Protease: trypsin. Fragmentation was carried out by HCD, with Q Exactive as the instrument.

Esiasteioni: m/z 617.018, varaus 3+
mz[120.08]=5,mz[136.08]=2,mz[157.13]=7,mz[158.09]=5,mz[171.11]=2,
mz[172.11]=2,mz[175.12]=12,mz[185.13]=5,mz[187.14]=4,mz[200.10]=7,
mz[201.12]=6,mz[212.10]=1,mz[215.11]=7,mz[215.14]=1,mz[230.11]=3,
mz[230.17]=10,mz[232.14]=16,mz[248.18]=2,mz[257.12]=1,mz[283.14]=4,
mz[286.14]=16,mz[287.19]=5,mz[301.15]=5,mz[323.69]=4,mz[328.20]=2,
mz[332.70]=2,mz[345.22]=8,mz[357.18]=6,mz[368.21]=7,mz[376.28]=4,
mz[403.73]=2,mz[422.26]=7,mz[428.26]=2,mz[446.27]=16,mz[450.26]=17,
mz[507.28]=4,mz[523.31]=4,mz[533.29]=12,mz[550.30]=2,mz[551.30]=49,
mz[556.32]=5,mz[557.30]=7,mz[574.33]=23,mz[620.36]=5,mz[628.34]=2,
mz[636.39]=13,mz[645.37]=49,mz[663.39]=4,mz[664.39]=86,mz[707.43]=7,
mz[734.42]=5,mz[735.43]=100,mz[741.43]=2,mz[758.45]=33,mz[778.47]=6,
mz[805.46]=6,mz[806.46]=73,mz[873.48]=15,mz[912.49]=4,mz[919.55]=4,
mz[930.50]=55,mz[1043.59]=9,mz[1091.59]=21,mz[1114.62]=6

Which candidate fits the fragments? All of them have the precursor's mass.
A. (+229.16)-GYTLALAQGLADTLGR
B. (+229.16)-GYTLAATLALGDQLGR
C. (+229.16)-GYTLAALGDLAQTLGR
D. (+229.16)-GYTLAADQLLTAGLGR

C, peptide (+229.16)-GYTLAALGDLAQTLGR. b and y ions with a match: 12 for A, 11 for B, 19 for C and 12 for D.

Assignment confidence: confident, 99%
Fragment assignments:
136.08 imm(Y)
157.13 internal LA-CO
158.09 y1-NH3
171.11 internal LG
172.11 internal AQ-CO
175.12 y1
185.13 internal LA
187.14 internal TL-CO
200.10 internal AQ
212.10 internal QT-H2O
215.11 y2-NH3
215.14 internal TL
230.11 internal QT
230.17 intact tag
232.14 y2
283.14 internal AQT-H2O
286.14 internal LGD
287.19 b1
301.15 internal AQT
328.20 y3-NH3
345.22 y3
357.18 internal ALGD
422.26 a2
428.26 y4-H2O
446.27 y4
450.26 b2
523.31 a3
533.29 b3-H2O
551.30 b3
556.32 y5-H2O
557.30 y5-NH3
574.33 y5
628.34 y6-NH3
636.39 a4
645.37 y6
664.39 b4
707.43 a5
735.43 b5
741.43 y7-NH3
758.45 y7
778.47 a6
806.46 b6
873.48 y8
912.49 y9-H2O
919.55 b7
930.50 y9
1043.59 y10
1091.59 b9
1114.62 y11